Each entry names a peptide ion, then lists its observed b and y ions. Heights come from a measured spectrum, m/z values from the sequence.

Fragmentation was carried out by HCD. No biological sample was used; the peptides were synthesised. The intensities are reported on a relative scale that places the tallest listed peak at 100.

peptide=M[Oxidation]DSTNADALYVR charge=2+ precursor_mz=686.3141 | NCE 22
175.119 28 y1
263.070 100 b2
274.187 33 y2
350.102 30 b3
437.251 73 y3
451.149 14 b4
461.243 1 y8^2
511.767 2 y9^2
550.335 31 y4
555.283 4 y10^2
565.192 14 b5
621.372 34 y5
636.229 22 b6
736.399 65 y6
751.256 12 b7
807.436 43 y7
822.293 6 b8
921.479 46 y8
935.378 13 b9
1022.527 39 y9
1098.441 6 b10
1109.559 37 y10
1197.509 6 b11
1224.585 8 y11

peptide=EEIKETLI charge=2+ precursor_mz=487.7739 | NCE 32
132.102 45 y1
259.092 72 b2
372.177 76 b3
422.227 3 b7^2
500.271 100 b4
603.371 69 y5
629.314 65 b5
730.362 40 b6
843.446 55 b7

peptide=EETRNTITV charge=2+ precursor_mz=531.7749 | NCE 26
118.086 12 y1
219.134 100 y2
259.092 4 b2
366.170 12 b6^2
422.712 6 b7^2
473.235 24 b8^2
630.284 1 b5
731.332 25 b6
804.457 9 y7
844.416 93 b7
945.464 19 b8

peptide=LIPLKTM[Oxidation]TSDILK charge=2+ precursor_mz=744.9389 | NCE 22
147.113 1 y1
227.175 4 b2
260.197 1 y2
373.281 1 y3
526.786 2 y9^2
631.855 100 y11^2
688.397 2 y12^2
924.471 4 y8
1052.566 2 y9
1116.597 2 b10
1262.702 6 y11

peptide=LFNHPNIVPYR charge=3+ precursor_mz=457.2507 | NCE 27
175.119 9 y1
218.121 7 y3^2
261.160 4 b2
338.182 3 y2
362.182 6 b6^2
418.724 4 b7^2
429.745 11 y7^2
435.235 100 y3
498.275 12 y8^2
512.262 5 b4
534.303 13 y4
555.296 33 y9^2
628.830 54 y10^2
647.388 4 y5
723.357 19 b6
761.430 5 y6
836.441 37 b7
858.483 46 y7
935.510 2 b8

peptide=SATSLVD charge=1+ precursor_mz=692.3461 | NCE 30
134.045 5 y1
159.076 7 b2
233.113 15 y2
260.124 9 b3
346.197 7 y3
347.156 13 b4
433.229 9 y4
460.240 100 b5
534.277 9 y5
559.309 62 b6